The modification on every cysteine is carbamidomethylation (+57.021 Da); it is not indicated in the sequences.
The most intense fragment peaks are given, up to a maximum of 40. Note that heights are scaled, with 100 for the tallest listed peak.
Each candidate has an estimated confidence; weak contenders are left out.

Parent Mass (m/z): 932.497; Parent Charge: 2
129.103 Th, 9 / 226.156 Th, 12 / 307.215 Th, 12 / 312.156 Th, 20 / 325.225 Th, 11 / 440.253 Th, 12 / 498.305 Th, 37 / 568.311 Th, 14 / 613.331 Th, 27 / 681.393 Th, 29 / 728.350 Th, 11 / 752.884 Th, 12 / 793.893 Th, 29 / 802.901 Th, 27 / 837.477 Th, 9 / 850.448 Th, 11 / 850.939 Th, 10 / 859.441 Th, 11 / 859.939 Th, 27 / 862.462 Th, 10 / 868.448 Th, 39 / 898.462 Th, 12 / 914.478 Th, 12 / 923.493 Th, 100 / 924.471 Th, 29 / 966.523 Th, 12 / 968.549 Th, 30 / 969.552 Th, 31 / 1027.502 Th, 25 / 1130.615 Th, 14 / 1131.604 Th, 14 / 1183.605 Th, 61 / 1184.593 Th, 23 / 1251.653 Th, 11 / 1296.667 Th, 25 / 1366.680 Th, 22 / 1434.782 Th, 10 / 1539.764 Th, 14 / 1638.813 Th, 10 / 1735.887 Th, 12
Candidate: KPVDQLGVEAVDDHTLK, very strong, 99%
PTMs: none
Elemental formula: C81H134N22O28
Calculated monoisotopic mass: 1862.9738 Da
Precursor neutral mass: 1862.979 Da
Peak annotations:
y4: 498.305
y5: 613.331
y6: 728.350
y8: 898.462
y9: 1027.502
y11: 1183.605
y12: 1296.667
y14: 1539.764
y15: 1638.813
y16: 1735.887
y16^2: 868.448
b2: 226.156
b3: 325.225
b4: 440.253
b5: 568.311
b6: 681.393
b8: 837.477
b9: 966.523
b12: 1251.653
b13: 1366.680
b15^2: 802.901
b16^2: 859.441
y1-H2O: 129.103
y16-NH3^2: 859.939
b3-H2O: 307.215
b15-H2O^2: 793.893
b16-H2O^2: 850.448
b16-NH3^2: 850.939
precursor-H2O^2: 923.493
internal-PVD: 312.156

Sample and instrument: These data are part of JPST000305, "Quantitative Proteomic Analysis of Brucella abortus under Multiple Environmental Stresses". Source organism: Brucella abortus. Cells were washed, sonicated in lysis buffer, then proteins were reduced, alkylated and trypsin-digested in solution. Nano-LC C18, 195 min gradient, Q Exactive HF, data-dependent top-15 HCD, label-free quantification with Proteome Discoverer/SEQUEST. Experimental condition: strain: 104-M; material: cells. Peptides were produced with trypsin as the protease.